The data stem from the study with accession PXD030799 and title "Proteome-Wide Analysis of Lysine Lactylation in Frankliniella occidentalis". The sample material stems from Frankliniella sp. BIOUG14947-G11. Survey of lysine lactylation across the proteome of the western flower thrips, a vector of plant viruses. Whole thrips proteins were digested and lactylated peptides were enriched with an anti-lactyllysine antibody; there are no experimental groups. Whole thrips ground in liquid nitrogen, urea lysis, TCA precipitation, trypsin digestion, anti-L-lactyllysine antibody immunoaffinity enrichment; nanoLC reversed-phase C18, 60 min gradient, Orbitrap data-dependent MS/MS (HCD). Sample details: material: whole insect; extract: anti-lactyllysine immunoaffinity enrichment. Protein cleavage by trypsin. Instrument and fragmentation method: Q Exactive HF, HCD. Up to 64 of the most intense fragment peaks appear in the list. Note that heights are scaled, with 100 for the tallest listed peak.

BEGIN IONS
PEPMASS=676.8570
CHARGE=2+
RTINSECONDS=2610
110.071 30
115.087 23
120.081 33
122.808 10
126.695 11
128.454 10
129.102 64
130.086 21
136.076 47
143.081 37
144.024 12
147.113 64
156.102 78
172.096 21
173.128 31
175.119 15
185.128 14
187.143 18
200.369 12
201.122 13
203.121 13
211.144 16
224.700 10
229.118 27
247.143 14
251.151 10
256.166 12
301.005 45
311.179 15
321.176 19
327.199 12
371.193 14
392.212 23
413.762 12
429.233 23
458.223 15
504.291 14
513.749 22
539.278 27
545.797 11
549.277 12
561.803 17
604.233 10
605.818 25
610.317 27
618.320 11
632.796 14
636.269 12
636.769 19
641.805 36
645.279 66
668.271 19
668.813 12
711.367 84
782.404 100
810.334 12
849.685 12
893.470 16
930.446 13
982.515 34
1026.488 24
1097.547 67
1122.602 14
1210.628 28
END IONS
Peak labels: a2 at 115.087; imm. F at 120.081; y1-18 at 129.102; y1-17 at 130.086; b2 at 143.081; y1 at 147.113; int. AL at 185.128; int. LD-28 at 201.122; int. LD at 229.118; b3 at 256.166; y3 at 321.176; b4 at 371.193; y4 at 392.212; int. LDK[Lactyl] at 429.233; y5 at 539.278; y10^2 at 549.277; y11^2 at 605.818; y6 at 610.317; y7 at 711.367; y8 at 782.404; y9 at 982.515; y10 at 1097.547; y11 at 1210.628
Putative IDs:
1) AALDK[Lactyl]ATAFASSK, 90%
Elemental formula: C59H97N15O21; Calculated monoisotopic mass: 1351.6983 Da; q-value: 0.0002; Protein: Alanine--tRNA ligase (LOC113214285, A0A9C6U919); Measured neutral mass: 1351.699 Da; Order not shown by the fragments: none